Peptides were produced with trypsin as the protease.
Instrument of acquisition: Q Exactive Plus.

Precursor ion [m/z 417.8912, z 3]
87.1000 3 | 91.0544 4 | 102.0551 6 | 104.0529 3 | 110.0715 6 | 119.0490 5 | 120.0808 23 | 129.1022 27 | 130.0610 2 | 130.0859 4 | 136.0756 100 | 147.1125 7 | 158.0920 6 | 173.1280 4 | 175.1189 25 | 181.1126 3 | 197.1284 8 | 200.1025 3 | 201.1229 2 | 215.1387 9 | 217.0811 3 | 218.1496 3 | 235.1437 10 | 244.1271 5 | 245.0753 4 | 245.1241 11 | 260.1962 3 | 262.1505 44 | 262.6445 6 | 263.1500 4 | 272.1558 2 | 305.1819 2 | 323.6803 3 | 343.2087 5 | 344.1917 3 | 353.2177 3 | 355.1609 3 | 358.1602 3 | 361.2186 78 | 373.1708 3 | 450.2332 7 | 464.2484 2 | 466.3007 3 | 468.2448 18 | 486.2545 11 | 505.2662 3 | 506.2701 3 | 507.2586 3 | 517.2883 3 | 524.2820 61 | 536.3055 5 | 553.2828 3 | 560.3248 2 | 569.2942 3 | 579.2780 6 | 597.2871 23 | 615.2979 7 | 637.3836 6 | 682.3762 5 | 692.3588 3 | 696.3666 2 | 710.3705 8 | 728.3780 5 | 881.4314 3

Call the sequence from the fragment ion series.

The precursor at m/z 417.8912 with charge 3+ has a neutral mass of 1250.652 Da.

Start at 19.018 (water plus a proton) and follow the y series from the C-terminus:
y1 175.1189: +156.1011 = R
y2 262.1505: +87.0316 = S
y3 361.2186: +99.0681 = V
y4 524.2820: +163.0634 = Y
y? 881.4314: +357.1494 = a stretch that the mass alone does not identify
Spacing between the final y ion and MH+: 370.23 = a stretch that the mass alone does not identify

b ladder as read from the N-terminus, with a proton (1.007) as the base:
b? 486.2545: +485.2472 = a stretch that the mass alone does not identify
b? 615.2979: +129.0434 = E
b? 728.3780: +113.0801 = L/I

Across the two ladders, b 486.2545 to the complement of y 881.4314: 115.02 = D

So far the sequence reads <370.23>DELYVSR, with masses in place of the unread parts. L is written for L/I.

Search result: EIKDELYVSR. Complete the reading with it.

EIK accounts for the 370.23 gap (calc. 370.222).
Total: 1250.651 Da calculated, 1250.652 Da from the precursor.

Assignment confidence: 0.99
Fragment matches: 175.1189 = y(1), 262.1505 = y(2), 361.2186 = y(3), 181.1126 = y(3)++, 524.2820 = y(4), 262.6445 = y(4)++, 881.4314 = y(7), 505.2662 = y(8)++, 486.2545 = b(4), 615.2979 = b(5), 728.3780 = b(6), 158.0920 = y(1)-NH3, 245.1241 = y(2)-NH3, 343.2087 = y(3)-H2O, 344.1917 = y(3)-NH3, 506.2701 = y(4)-H2O, 507.2586 = y(4)-NH3, 353.2177 = b(3)-H2O, 468.2448 = b(4)-H2O, 597.2871 = b(5)-H2O, 710.3705 = b(6)-H2O, 102.0551 = a(1), 215.1387 = a(2), 217.0811 = int(DE-CO), 244.1271 = int(KD), 245.0753 = int(DE), 355.1609 = int(KDE-H2O), 358.1602 = int(DEL), 373.1708 = int(KDE), 136.0756 = imm. Y